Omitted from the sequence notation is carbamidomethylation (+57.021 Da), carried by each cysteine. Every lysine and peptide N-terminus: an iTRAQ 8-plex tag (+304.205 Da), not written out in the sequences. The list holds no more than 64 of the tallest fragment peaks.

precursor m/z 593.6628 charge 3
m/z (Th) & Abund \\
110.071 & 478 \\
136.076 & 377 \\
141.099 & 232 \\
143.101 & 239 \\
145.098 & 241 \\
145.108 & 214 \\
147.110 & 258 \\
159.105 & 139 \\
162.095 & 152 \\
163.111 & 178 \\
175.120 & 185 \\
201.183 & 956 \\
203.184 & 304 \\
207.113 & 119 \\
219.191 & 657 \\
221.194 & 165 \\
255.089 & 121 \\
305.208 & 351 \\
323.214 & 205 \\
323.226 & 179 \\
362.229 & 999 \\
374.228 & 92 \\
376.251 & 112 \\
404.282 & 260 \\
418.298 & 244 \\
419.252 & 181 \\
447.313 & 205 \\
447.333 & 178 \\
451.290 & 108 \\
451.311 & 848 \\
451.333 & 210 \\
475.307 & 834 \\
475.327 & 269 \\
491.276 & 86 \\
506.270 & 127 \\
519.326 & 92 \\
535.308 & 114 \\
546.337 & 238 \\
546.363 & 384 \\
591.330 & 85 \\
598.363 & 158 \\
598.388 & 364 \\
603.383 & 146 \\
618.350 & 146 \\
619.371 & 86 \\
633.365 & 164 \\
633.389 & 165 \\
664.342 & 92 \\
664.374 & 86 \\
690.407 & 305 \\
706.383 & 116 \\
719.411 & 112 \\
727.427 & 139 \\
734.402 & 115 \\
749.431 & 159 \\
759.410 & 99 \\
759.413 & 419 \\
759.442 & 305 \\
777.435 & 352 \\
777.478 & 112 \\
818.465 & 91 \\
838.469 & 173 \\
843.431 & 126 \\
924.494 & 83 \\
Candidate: GIASGSFQEFK, probability 99%
Molecular formula: C67[13C]14H127N19[15N]2O23
Mass error: -8.9 ppm
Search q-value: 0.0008
Neutral mass: 1777.967 Da
Labelled peaks: 362.229 = b1+; 451.311 = y1+; 475.327 = b2+; 546.363 = b3+; 598.388 = y2+; 633.389 = b4+; 690.407 = b5+; 727.427 = y3+; 759.442 = b6-H2O+; 777.435 = b6+; 838.469 = y4-NH3+; 924.494 = b7+

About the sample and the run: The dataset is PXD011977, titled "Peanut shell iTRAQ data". Species: Arachis hypogaea. Sample details: run type: fraction series; material: shell; extract: high-pH reversed-phase peptide fraction; itraq channels: mixed treatment conditions. Proteins were cut into peptides with trypsin. Instrument: TripleTOF 5600.